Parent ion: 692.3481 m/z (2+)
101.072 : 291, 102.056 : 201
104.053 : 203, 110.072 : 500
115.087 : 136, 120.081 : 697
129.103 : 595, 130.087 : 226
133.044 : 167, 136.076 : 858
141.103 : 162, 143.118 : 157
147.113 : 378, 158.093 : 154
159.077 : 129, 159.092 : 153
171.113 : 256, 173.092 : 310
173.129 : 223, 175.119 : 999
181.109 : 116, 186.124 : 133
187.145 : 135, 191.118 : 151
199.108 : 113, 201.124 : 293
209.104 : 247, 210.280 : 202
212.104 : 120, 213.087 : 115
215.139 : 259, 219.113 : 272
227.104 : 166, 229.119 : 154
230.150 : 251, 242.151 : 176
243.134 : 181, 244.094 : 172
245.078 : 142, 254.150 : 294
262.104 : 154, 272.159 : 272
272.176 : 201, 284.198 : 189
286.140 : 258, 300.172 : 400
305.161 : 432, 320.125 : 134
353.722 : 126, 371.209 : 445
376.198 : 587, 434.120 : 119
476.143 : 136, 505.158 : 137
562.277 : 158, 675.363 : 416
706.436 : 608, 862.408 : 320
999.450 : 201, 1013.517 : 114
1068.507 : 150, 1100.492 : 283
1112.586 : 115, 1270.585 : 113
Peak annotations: y(1) +K = 147.113; y(9) = 999.450; y(10) +T = 1100.492; b(2) +LG = 171.113; b(3) +I = 284.198; y(1)-H2O = 129.103; y(1)-NH3 = 130.087; a(2) = 143.118; imm E = 102.056; imm M = 104.053; imm Y = 136.076
Proposed sequence: LGITADSVEGMYK, 0.90
Modified residues: none; Molecular formula: C60H98N14O21S; Calculated mass: 1382.6752 Da; Backbone bonds with an ion: 4 of 12; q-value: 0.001; Source protein: Large ribosomal subunit protein uL18 (LOC116297726, A0A6P8I247); Observed mass: 1382.682 Da

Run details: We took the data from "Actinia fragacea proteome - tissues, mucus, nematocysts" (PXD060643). Origin (species): Actinia fragacea. Sample conditions: extract: SDT buffer protein extract, trypsin digest. Cleavage enzyme: trypsin. The spectra come from Q Exactive HF, and fragmentation was by HCD.